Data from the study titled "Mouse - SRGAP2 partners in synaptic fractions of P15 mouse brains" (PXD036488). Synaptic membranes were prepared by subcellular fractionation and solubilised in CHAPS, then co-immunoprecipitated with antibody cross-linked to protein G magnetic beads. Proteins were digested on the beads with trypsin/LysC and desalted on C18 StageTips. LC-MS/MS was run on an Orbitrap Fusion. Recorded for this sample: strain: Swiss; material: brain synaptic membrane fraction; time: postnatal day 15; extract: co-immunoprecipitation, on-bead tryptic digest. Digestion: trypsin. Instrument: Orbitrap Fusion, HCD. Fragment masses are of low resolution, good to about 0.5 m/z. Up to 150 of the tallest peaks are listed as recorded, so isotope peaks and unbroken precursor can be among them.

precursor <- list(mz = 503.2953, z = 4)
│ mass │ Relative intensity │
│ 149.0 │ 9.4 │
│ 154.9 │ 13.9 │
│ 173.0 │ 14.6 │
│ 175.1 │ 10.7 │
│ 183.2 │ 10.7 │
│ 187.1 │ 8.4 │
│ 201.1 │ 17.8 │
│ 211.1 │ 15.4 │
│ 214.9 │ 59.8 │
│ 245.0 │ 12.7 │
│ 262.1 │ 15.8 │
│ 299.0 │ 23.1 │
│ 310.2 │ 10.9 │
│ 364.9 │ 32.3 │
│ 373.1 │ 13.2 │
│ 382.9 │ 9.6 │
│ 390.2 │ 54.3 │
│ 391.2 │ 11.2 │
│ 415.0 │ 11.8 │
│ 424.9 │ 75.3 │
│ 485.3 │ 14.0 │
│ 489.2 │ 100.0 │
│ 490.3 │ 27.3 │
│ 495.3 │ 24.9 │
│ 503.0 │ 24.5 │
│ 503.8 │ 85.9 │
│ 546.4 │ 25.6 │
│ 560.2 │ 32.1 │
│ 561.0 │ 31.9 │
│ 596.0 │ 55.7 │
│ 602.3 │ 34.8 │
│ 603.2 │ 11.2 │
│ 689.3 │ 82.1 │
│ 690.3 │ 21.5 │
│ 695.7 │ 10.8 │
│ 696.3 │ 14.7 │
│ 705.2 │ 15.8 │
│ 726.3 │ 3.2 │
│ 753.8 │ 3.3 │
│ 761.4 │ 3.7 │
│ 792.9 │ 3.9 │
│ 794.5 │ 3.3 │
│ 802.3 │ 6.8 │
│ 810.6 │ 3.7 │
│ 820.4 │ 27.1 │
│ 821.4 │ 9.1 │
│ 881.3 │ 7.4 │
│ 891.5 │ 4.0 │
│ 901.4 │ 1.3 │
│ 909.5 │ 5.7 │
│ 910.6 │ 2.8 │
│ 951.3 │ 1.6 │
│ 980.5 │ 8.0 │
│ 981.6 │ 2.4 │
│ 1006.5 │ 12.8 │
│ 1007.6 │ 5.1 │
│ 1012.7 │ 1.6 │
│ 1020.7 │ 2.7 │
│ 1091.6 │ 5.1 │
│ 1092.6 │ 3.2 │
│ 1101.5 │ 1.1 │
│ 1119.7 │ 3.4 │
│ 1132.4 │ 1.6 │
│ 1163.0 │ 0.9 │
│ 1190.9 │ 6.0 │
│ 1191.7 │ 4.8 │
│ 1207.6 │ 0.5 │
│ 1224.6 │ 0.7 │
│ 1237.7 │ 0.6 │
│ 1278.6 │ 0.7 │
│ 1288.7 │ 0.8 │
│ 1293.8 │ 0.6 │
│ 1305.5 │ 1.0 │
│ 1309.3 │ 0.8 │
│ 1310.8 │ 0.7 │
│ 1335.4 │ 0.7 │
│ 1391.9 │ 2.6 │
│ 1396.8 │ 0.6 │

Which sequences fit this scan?
RKPIPLVSDLAMSLVQSR
Assignment confidence: secure, 98%

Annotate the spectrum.
y1 175.1; y2 262.1; y3 390.2; y4 489.2; y5 602.3; y6 689.3; y7 820.4; b4 495.3; b9 1006.5; b10 1119.7; b11 1190.9; b11++ 596.0; b13++ 705.2; b14++ 761.4; y3-NH3 373.1; y7-H2O 802.3; b17-H2O++ 909.5; y2-NH3 or y4++ 245.0; y10++ or b10++ 560.2; b13-NH3++ or b13-H2O++ 696.3; y3 13C 391.2; y4 13C 490.3; y5 13C 603.2; y6 13C 690.3; y7 13C 821.4; b9 13C 1007.6; b11 13C 1191.7

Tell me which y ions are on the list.
y1, y2, y3, y4, y5, y6 and y7.

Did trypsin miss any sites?
1, after R1.

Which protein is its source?
Protein unc-13 homolog A (Unc13a, Q4KUS2), residues 506 to 523.

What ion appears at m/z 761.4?
The peak at m/z 761.4 is assigned to b14++, which represents the first 14 residues (RKPIPLVSDLAMSL), charge 2+.